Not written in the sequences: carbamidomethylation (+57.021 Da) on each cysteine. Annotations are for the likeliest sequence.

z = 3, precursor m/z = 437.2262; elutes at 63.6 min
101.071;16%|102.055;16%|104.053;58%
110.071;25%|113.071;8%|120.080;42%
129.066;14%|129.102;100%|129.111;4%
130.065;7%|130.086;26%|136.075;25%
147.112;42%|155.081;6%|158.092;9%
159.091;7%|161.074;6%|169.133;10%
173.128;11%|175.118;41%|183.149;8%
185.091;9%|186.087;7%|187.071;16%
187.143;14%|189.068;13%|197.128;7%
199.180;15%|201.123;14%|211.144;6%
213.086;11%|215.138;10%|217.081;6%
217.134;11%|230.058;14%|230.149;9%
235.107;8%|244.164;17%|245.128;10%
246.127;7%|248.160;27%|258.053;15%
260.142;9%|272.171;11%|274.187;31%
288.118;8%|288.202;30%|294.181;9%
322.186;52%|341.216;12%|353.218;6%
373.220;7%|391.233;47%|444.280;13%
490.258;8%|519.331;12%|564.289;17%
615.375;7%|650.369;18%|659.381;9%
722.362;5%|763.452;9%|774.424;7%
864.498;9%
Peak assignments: 102.055 is Imm-E; 104.053 is Imm-M; 120.080 is Imm-F; 129.102 is y1-H2O; 130.086 is y1-NH3; 147.112 is y1; 161.074 is a2; 186.087 is internal GAG; 189.068 is b2; 288.118 is internal GET; 294.181 is y2; 373.220 is y3-H2O; 391.233 is y3; 519.331 is y4; 650.369 is y5; 763.452 is y6; 864.498 is y7
First choice: MGAGETIMKPFK
Posterior probability: 99%
Molecular formula: C58H96N14O16S2
Precursor error: -0.2 ppm
Bonds covered: 8 of 11
Precursor neutral mass: 1308.657 Da

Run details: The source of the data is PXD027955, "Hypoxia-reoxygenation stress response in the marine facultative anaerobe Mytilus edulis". The sample was sourced from Mytilus edulis. Digestion: trypsin. The experiment used Q Exactive as its mass spectrometer.